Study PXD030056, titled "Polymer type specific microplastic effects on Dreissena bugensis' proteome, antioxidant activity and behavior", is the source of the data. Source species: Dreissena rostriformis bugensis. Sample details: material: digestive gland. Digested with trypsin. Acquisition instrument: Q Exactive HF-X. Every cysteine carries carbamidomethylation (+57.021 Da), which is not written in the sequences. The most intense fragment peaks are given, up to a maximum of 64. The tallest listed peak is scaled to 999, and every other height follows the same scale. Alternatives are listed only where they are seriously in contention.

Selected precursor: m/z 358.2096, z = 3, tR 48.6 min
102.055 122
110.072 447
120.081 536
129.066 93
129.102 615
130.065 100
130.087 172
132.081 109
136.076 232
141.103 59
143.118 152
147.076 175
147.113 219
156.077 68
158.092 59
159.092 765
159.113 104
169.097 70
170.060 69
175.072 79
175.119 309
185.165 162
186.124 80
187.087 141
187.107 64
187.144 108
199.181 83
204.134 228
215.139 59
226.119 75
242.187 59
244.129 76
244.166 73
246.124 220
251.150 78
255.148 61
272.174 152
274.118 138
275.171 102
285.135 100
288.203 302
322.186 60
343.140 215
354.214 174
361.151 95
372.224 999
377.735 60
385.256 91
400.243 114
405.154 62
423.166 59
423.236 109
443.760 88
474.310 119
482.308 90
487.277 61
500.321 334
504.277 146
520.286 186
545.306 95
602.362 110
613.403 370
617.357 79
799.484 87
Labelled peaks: 147.113 (y1 +K) | 204.134 (y2 +G) | 275.171 (y3 +A) | 372.224 (y4 +P) | 500.321 (y5 +K) | 613.403 (y6 +L) | 799.484 (y7 +W) | 400.243 (y7²⁺) | 443.760 (y8²⁺ +S) | 487.277 (y9²⁺ +S) | 187.107 (b2 +VS) | 129.102 (y1-H2O) | 130.087 (y1-NH3) | 186.124 (y2-H2O) | 354.214 (y4-H2O) | 169.097 (b2-H2O) | 159.113 (a2) | 226.119 (internal PAG) | 343.140 (internal SSW-H2O) | 361.151 (internal SSW) | 159.092 (immonium W)
Peptide: VSSWLKPAGK, firm, 99%
Modified residues: none | Chemical formula: C50H81N13O13 | Calculated mass: 1071.6077 Da | Precursor error: -0.7 ppm | Explained intensity: 47% | Bonds covered: 9 of 9 | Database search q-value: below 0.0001 | Protein: Uncharacterized protein (DPMN_180207, A0A9D4EHQ7) | Measured neutral mass: 1071.607 Da